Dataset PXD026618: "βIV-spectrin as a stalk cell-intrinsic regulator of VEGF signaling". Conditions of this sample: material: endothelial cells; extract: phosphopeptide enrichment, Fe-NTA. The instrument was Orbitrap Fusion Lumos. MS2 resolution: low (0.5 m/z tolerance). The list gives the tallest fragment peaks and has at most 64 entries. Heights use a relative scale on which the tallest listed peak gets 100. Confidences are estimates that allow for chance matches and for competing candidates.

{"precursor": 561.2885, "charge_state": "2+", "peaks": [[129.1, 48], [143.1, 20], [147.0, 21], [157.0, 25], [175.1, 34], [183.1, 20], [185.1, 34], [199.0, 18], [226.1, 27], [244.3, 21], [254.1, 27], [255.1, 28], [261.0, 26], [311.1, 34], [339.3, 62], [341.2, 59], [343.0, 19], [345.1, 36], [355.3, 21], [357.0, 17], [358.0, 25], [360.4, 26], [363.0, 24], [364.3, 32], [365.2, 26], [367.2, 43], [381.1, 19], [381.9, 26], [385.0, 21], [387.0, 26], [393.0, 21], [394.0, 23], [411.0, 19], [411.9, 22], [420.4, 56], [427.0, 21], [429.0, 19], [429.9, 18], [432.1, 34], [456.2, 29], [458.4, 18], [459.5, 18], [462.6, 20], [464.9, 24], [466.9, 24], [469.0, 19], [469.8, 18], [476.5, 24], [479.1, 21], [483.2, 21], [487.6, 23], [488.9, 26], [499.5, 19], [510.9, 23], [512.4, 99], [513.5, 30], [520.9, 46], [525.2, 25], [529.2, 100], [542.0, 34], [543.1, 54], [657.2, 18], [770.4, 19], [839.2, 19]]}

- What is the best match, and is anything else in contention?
  1) ALS[Phospho]LKPQER (0.99)

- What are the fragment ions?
  175.1	y1+
432.1	y3+
529.2	y4+
657.2	y5+
770.4	y6+
185.1	b2+
420.4	y7-H3PO4++
254.1	b3-H3PO4+
367.2	b4-H3PO4+
157.0	a2+ or y1-H2O+
512.4	prec-H3PO4++

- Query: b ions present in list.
  b2.

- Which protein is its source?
  Dystonin (Dst, Q91ZU6), residues 3063 to 3071.